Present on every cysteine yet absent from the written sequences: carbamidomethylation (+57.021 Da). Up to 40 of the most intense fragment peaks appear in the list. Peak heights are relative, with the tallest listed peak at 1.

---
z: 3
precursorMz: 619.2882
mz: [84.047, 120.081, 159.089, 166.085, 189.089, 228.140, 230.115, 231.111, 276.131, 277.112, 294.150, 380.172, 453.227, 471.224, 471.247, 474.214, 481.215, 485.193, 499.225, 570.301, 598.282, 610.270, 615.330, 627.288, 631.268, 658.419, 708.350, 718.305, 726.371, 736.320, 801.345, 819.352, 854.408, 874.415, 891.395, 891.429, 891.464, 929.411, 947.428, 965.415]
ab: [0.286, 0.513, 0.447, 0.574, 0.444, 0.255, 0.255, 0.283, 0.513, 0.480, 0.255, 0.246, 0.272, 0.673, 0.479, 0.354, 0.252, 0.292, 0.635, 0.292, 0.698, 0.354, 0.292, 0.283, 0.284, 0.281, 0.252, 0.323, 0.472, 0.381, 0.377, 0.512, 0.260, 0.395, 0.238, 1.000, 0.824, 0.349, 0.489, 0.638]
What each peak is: y1+ +F at 166.085, y2+ +Q at 294.150, y8+ at 891.429, b2+ +ST at 189.089, b8+ at 736.320, b10+ +TQ at 965.415, y8-NH3+ at 874.415, b8-H2O+ at 718.305, b9-H2O+ at 819.352, Imm-F at 120.081, Imm-W at 159.089
Peptide call: STGSTSSQTQPGTGWVQF, 90%
Modifications: none | Calculated mass: 1854.8384 Da | Precursor mass error: +2.3 ppm | Intensity explained: 33%

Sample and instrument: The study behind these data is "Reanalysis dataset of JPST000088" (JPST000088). The analysed material came from Homo sapiens. The proteins had been digested by trypsin. The mass spectrometer used for acquisition was TripleTOF 5600.